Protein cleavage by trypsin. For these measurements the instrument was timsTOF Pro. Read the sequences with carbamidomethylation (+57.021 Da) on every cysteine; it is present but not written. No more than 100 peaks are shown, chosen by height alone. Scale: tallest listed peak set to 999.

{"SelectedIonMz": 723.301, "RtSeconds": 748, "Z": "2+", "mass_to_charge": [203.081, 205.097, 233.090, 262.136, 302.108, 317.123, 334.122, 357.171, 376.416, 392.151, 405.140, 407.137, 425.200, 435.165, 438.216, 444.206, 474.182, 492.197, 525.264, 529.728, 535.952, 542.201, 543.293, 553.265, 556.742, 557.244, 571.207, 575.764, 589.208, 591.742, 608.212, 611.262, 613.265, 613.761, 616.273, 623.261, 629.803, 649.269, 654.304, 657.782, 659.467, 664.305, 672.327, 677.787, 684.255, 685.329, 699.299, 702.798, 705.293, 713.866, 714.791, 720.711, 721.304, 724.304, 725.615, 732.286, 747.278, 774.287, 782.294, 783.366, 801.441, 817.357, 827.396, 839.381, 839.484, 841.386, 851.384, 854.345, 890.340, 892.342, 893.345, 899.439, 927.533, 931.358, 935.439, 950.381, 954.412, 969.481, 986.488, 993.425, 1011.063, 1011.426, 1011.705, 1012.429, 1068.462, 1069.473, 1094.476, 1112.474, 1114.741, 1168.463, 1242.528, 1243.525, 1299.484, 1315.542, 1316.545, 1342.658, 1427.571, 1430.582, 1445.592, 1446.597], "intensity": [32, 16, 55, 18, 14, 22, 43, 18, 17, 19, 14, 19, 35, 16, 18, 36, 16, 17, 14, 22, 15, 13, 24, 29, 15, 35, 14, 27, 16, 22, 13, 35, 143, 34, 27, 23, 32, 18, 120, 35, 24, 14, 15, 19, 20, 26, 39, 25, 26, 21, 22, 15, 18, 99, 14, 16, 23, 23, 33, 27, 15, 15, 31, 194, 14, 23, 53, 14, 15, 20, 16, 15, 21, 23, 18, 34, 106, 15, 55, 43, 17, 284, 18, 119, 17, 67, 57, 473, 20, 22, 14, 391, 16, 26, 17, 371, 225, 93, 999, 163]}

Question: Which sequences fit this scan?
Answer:
* MAMTGDGQTQYDK, probability 99%

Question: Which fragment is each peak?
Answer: 203.081 -> b2+ | 262.136 -> y2+ | 334.122 -> b3+ | 405.140 -> int. MTGD | 425.200 -> y3+ | 435.165 -> b4+ | 474.182 -> b5-H2O+ | 492.197 -> b5+ | 553.265 -> y4+ | 556.742 -> y10++ | 589.208 -> b6-H2O+ | 613.265 -> y11-H2O++ | 613.761 -> y11-H2O++ isotope | 649.269 -> y12-NH3++ | 654.304 -> y5+ | 657.782 -> y12++ | 714.791 -> p-NH3++ | 774.287 -> b8-H2O+ | 839.381 -> y7+ | 954.412 -> y8+ | 993.425 -> y9-H2O+ | 1011.426 -> y9+ | 1012.429 -> y9+ isotope | 1094.476 -> y10-H2O+ | 1112.474 -> y10+ | 1243.525 -> y11+ | 1299.484 -> b12+ | 1445.592 -> p+ | 1446.597 -> p+ isotope

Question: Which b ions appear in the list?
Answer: b2, b3, b4, b5 and b12.